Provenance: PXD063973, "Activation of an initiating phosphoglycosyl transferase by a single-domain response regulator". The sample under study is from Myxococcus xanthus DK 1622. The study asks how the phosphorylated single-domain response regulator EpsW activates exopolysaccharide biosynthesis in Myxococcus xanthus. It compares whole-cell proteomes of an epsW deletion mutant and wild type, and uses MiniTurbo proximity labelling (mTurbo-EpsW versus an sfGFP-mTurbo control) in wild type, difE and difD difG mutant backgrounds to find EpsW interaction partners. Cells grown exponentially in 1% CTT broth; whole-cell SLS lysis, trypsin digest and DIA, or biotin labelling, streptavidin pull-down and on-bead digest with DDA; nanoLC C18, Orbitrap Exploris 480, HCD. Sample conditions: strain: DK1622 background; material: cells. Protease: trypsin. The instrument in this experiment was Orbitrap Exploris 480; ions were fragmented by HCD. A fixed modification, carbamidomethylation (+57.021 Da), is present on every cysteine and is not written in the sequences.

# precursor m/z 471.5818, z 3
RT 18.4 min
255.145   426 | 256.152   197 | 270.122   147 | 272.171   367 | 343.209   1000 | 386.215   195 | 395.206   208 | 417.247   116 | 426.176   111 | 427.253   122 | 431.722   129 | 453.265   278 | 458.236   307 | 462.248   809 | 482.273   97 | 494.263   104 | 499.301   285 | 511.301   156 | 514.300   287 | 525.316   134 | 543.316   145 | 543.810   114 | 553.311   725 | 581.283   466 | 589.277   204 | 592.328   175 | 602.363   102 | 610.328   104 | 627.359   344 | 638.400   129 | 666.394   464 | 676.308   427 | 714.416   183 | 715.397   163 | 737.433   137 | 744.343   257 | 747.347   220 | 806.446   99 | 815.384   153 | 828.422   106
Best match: ERPVALASMDPAR
Confidence in the match: 98%
Close rivals: nothing close
Modifications: none
Calculated monoisotopic mass: 1411.7242 Da
Matched intensity: 39%
Backbone bonds with an ion: 7 of 12
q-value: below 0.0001
Protein: ATP-dependent helicase HrpA (hrpA, Q1D7J3)
Residues the ladder does not order: E1-V4, P11-R13
Peaks accounted for:
343.209	y3+
458.236	y4+
482.273	b4+
525.316	a5+
553.311	b5+
589.277	y5+
638.400	a6+
666.394	b6+
676.308	y6+
737.433	b7+
747.347	y7+
806.446	b8-H2O+